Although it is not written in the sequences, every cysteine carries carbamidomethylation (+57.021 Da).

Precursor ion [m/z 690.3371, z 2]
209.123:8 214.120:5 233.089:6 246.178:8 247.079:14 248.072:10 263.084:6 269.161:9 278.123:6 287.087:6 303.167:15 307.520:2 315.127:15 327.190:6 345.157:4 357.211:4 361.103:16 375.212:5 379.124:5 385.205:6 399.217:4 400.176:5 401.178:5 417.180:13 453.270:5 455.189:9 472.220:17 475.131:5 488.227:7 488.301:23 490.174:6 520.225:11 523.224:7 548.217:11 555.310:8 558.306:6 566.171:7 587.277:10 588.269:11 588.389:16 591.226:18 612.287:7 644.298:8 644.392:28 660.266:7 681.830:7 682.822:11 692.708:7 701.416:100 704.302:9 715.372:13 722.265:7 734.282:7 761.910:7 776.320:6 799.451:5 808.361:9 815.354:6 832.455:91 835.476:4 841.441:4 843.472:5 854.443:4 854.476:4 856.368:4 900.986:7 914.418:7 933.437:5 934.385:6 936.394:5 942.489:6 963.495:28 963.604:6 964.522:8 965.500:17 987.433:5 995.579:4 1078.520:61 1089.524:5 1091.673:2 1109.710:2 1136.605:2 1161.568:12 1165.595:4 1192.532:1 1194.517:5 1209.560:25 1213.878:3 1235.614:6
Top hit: GLMDMMGGVLEVK [99%]
Mods: none
Calculated mass: 1378.6659 Da
Matched intensity: 44%
Cleavages seen: 8 of 12
Protein: Cilia- and flagella-associated protein 43 (Cfap43, E9Q7R9)
Organism: Mus musculus
Precursor neutral mass: 1378.660 Da
Order not shown by the fragments: G1-L2, G8-V9, L10-E11, V12-K13
Ion assignments: {"y2+": 246.178, "int. MM": 263.084, "int. MGGV": 345.157, "y3-H2O+": 357.211, "b4+": 417.180, "y4+": 488.301, "a5+": 520.225, "b5+": 548.217, "y6+": 644.392, "y7+": 701.416, "y8+": 832.455, "y9+": 963.495, "b10-H2O+": 987.433, "y10+": 1078.520, "y11-NH3+": 1192.532, "y11+": 1209.560}

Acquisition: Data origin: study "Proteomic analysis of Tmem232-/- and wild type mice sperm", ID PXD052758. The sample was obtained from Mus musculus. Digestion: trypsin. Spectra were acquired on timsTOF Pro. The peak lists were processed by MaxQuant, which moves fragments of known charge to their 1+ m/z.